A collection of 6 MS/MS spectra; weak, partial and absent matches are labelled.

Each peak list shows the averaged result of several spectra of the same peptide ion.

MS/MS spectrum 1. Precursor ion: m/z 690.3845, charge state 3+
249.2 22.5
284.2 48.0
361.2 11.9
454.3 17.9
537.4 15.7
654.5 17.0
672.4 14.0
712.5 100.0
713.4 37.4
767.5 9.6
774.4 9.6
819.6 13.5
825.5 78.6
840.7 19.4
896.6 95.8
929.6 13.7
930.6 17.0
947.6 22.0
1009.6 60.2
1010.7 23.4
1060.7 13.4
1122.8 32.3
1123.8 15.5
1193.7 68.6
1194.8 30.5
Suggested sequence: LLYTNN[+0.9840]GVALLALGSNAVHK
Probability: 0.75
Lower-ranked matches: LLYTN[+0.9840]NGVALLALGSNAVHK (0.15)
Explained peaks for the first candidate:
712.5  y(7)
896.6  y(9)
825.5  y(8)
1193.7  y(12)
1009.6  y(10)
284.2  y(2)
713.4  y(7) M+1
1122.8  y(11)
1194.8  y(12) M+1
1010.7  y(10) M+1
947.6  b(9)
840.7  y(17)²⁺
454.3  y(4)
930.6  b(9)-NH3
1123.8  y(11) M+1
1060.7  b(10)

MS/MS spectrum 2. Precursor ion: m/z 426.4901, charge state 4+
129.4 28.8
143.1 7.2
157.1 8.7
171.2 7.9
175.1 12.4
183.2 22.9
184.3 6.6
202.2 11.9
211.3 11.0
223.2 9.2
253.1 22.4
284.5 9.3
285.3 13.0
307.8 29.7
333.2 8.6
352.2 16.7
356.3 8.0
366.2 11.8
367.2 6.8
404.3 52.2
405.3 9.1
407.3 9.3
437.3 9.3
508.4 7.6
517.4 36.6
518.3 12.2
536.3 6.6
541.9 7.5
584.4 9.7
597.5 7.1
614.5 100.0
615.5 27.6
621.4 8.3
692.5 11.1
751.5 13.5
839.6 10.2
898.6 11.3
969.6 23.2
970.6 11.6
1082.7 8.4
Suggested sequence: LGVVDHIAFHPLASAR
Probability: 0.99
Lower-ranked matches: none found
Explained peaks:
614.5  y(6)
404.3  y(4)
517.4  y(5)
307.8  y(6)²⁺
615.5  y(6) M+1
969.6  y(9)
751.5  y(7)
175.1  y(1)
518.3  y(5) M+1
970.6  y(9) M+1
898.6  y(8)
407.3  y(11)³⁺
405.3  y(4) M+1
333.2  y(3)
1082.7  y(10)
621.4  b(6)
171.2  b(2)
541.9  y(10)²⁺
143.1  a(2)
597.5  y(6)-NH3
536.3  b(10)-H2O²⁺

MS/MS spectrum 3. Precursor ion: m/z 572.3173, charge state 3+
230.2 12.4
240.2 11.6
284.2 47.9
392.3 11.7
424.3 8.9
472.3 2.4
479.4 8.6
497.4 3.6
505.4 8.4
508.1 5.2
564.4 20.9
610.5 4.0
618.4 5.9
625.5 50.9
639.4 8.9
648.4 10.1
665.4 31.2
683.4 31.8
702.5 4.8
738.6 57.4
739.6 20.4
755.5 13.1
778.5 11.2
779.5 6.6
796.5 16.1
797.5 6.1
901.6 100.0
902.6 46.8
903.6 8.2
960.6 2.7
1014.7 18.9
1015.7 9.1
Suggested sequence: QELAGTTIYLDILHK
Probability: 0.90
Lower-ranked matches: none found
Explained peaks:
901.6  y(7)
738.6  y(6)
625.5  y(5)
284.2  y(2)
902.6  y(7) M+1
683.4  b(7)-H2O
739.6  y(6) M+1
1014.7  y(8)
796.5  b(8)-H2O
230.2  a(2)
240.2  b(2)-H2O
1015.7  y(8) M+1
424.3  b(4)-H2O
508.1  y(8)²⁺
960.6  b(9)-NH3

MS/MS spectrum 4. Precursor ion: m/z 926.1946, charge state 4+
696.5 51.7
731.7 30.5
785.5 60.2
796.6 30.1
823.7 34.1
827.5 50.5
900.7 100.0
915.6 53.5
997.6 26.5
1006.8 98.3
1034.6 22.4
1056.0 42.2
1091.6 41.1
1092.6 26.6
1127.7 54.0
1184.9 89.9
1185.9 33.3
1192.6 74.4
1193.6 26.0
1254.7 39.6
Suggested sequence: RAISVEEEYDAAGAEVVLDEDGEGWLATHGVQASK
Probability: 0.90
Lower-ranked matches: none found
Explained peaks:
900.7  y(17)²⁺
1006.8  y(19)²⁺
1184.9  y(23)²⁺
1192.6  b(10)
785.5  b(7)
696.5  b(13)²⁺
827.5  y(8)
1056.0  y(20)²⁺
1254.7  y(12)
796.6  b(15)²⁺
997.6  y(19)-H2O²⁺
1193.6  b(10) M+1

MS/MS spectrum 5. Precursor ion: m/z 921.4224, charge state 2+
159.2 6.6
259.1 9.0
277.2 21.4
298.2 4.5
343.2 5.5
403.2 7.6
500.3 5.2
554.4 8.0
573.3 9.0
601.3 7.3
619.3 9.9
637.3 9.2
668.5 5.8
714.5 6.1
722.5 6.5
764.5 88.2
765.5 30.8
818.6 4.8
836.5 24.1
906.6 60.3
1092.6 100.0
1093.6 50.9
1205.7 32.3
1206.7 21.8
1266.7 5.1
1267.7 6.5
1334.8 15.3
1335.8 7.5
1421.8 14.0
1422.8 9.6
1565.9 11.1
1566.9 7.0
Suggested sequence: M[+15.9949]EGSSEIWAAPLSEYR
Probability: 0.99
Lower-ranked matches: none found
Explained peaks:
1092.6  y(9)
764.5  y(6)
906.6  y(8)
1093.6  y(9) M+1
1205.7  y(10)
765.5  y(6) M+1
1206.7  y(10) M+1
277.2  b(2)
1334.8  y(11)
1421.8  y(12)
1565.9  y(14)
619.3  b(6)-H2O
1422.8  y(12) M+1
637.3  b(6)
259.1  b(2)-H2O
554.4  y(4)
403.2  b(4)-H2O
1335.8  y(11) M+1
1566.9  y(14) M+1
159.2  Imm-W
722.5  a(7)
818.6  y(7)-NH3

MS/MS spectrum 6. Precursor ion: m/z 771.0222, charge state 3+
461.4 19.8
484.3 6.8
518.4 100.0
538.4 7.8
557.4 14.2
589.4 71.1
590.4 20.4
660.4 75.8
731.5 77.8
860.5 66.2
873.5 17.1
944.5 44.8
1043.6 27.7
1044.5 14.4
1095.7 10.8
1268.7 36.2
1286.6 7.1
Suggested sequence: QYHGQMQAVSSSFEAAAGAGSAR
Probability: 0.90
Lower-ranked matches: none found
Explained peaks:
518.4  y(6)
731.5  y(9)
660.4  y(8)
589.4  y(7)
860.5  y(10)
944.5  b(8)
1268.7  y(14)
1043.6  b(9)
590.4  y(7) M+1
461.4  y(5)
873.5  b(7)
1044.5  b(9) M+1
1286.6  b(12)-H2O

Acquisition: organism=Zea mays. How were the ions fragmented? By HCD. MS2 resolution: low (0.5 m/z tolerance).